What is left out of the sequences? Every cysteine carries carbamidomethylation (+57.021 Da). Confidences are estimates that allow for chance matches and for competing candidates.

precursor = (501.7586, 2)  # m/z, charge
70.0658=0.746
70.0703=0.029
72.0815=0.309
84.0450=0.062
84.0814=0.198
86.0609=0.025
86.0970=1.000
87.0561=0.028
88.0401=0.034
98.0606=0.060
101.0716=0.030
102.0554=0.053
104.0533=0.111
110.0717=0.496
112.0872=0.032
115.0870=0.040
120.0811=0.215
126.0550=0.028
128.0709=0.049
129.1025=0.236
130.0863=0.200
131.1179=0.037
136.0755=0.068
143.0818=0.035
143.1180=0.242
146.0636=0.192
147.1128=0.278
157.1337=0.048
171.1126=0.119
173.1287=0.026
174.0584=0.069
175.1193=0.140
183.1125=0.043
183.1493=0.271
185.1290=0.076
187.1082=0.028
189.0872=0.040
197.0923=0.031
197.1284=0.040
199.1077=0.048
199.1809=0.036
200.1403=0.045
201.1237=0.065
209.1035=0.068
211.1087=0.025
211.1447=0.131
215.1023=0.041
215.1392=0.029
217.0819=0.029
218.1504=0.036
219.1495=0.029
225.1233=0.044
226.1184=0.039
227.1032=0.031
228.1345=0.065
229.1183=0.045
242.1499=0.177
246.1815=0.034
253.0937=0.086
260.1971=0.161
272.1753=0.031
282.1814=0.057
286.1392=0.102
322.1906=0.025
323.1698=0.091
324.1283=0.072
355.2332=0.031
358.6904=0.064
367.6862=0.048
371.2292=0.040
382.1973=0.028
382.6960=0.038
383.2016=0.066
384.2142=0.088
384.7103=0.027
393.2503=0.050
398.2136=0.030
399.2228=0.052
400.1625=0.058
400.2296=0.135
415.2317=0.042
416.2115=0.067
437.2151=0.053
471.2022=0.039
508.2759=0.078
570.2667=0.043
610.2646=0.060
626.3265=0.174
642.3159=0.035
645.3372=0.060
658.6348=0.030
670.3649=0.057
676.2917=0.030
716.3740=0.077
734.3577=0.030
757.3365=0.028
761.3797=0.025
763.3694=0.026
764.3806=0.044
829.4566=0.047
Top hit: [Acetyl]-MLAHDFVK
Confidence: 99%
PTMs: acetylation on the N-terminus; Chemical formula: C46H71N11O12S; Monoisotopic mass: 1001.5004 Da; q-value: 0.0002; Protein's organism: Caenorhabditis elegans; Measured neutral mass: 1001.503 Da; Order not shown by the fragments: none
Labelled peaks:
imm(L/I): 86.0970
imm(H): 110.0717
imm(V): 72.0815
y1: 147.1128
y1-H2O: 129.1025
imm(F): 120.0811
y1-NH3: 130.0863
imm(K-NH3): 84.0814
a1: 146.0636
imm(M): 104.0533
y5^2: 323.1698
y4: 508.2759
y6: 716.3740
int. AHD: 324.1283
b1: 174.0584
y6^2: 358.6904
y5: 645.3372
b5: 610.2646
int. HDF: 400.1625
int. LAHD: 437.2151
y3: 393.2503
y7: 829.4566
y7^2: 415.2317
int. AHDF: 471.2022
y2: 246.1815
imm(D): 88.0401
b6: 757.3365

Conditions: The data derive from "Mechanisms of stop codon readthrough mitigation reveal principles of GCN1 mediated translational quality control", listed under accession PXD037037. Species in the dataset: Caenorhabditis elegans and Homo sapiens. For digestion, trypsin was used. Spectra from Q Exactive HF, fragmentation method HCD.